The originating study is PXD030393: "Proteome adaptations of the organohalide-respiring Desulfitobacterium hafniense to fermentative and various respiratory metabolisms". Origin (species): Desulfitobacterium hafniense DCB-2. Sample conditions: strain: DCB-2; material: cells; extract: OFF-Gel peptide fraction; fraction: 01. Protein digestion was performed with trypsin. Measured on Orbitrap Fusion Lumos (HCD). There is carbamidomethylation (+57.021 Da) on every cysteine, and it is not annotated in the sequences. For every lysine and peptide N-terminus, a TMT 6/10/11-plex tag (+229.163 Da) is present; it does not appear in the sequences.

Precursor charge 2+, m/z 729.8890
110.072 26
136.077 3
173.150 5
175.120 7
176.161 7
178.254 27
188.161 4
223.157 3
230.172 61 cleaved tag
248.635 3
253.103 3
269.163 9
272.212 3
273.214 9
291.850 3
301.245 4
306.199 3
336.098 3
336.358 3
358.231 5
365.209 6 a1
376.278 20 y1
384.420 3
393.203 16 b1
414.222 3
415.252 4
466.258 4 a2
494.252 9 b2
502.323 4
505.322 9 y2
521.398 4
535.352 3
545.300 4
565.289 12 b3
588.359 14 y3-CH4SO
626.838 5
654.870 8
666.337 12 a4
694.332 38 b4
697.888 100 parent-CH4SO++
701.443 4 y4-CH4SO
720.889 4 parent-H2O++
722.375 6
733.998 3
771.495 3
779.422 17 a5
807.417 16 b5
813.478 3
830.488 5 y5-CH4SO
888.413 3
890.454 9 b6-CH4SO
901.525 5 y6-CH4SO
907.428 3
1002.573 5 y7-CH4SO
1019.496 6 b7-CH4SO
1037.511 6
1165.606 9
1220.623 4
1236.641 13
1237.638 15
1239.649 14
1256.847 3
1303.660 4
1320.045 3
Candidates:
1. M(diox)TAEIM(ox)EK	probable
Modified residues: dioxidation on M1 and oxidation on M6; Formula: C55[13C]8H109N11[15N]2O21S2; Calculated mass: 1457.7511 Da; Mass error: +8.4 ppm; Share of listed intensity explained: 59%; Cleavages seen: 7 of 7; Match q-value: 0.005; Species: Desulfitobacterium hafniense